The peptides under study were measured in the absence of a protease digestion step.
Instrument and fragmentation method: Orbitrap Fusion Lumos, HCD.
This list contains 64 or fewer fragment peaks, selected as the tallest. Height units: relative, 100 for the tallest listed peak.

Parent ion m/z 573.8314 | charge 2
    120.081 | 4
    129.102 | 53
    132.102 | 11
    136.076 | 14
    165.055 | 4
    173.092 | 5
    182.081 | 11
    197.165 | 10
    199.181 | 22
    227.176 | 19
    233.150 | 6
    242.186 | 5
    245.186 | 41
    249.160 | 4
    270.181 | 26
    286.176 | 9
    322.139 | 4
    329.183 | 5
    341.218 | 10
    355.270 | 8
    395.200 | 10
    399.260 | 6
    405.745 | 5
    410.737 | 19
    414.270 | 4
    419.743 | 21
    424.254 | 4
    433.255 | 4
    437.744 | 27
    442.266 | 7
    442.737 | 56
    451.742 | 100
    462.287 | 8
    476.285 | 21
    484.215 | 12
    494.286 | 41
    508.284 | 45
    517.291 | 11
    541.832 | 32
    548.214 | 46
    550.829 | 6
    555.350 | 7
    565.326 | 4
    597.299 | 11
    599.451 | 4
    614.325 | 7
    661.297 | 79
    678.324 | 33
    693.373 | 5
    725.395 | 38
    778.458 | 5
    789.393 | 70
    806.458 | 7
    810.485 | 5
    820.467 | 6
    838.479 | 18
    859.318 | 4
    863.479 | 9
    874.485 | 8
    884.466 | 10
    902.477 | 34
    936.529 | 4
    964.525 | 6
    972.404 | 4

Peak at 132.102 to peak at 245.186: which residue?
Gap of 113.084 observed, consistent with residue mass 113.084 for leucine or isoleucine (L/I).

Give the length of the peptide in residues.
The peptide is 9 residues long.

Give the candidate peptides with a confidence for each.
RM[Oxidation]EDIKILI (99%)

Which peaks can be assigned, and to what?
b7++ = 451.742, b5 = 661.297, b6 = 789.393, b7-H2O++ = 442.737, b4 = 548.214, b8++ = 508.284, y2 = 245.186, b6-CH4SO = 725.395, b7 = 902.477, p-CH4SO++ = 541.832, y2-H2O = 227.176, b7-CH4SO = 838.479, b4-CH4SO = 484.215, b5-CH4SO = 597.299, y1 = 132.102, b7-H2O = 884.466, b6++ = 395.200, int(IKI) = 355.270, a7 = 874.485, int(IK) = 242.186, y5 = 599.451

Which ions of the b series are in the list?
b4, b5, b6, b7 and b8.

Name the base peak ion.
It is b7++ at m/z 451.742: the first 7 residues (RMEDIKI), charge 2+.

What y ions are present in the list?
y1, y2 and y5.